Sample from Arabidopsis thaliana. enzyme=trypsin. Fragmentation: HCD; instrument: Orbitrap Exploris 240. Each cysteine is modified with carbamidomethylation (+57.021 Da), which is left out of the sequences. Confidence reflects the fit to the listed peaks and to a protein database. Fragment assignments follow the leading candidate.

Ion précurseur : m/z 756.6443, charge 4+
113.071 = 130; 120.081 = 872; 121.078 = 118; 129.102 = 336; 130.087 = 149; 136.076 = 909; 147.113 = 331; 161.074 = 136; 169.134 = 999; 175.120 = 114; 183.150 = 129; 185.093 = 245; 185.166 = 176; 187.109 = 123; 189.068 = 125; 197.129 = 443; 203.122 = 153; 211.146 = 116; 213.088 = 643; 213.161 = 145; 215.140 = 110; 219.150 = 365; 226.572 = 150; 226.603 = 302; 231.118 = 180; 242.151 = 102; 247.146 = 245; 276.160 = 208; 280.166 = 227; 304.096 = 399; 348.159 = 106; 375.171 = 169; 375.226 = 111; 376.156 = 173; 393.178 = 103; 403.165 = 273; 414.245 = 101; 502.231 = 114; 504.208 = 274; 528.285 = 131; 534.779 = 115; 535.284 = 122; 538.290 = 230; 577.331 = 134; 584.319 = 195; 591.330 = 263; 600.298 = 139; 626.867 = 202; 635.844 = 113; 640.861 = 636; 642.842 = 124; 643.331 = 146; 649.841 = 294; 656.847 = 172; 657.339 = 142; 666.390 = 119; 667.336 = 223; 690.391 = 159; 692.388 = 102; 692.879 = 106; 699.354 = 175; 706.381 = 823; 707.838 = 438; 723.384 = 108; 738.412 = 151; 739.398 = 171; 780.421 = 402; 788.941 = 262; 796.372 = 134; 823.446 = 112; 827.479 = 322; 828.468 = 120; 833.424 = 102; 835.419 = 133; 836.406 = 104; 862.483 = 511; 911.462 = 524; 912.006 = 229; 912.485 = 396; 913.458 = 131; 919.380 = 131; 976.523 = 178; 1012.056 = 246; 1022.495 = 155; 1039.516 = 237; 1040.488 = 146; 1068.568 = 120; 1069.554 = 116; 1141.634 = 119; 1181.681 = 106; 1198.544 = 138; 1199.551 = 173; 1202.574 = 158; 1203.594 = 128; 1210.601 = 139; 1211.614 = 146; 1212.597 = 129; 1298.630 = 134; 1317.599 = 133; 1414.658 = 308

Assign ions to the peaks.
147.113 y1 | 276.160 y2 | 375.226 y3 | 538.290 y4 | 667.336 y5 | 780.421 y6 | 911.462 y7 | 1039.516 y8 | 1202.574 y9 | 1317.599 y10 | 1414.658 y11 | 707.838 y11^2 | 1068.568 b9 | 534.779 b9^2 | 591.330 b10^2 | 640.861 b11^2 | 706.381 b12^2 | 129.102 y1-H2O | 130.087 y1-NH3 | 1022.495 y8-NH3 | 913.458 y15-NH3^2 | 1212.597 y20-H2O^2 | 504.208 internal PDYQ | 136.076 immonium Y | 535.284 b9^2 13C

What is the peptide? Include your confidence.
KPVEKEDEIIVMVVPDYQMLEYVEK (99%)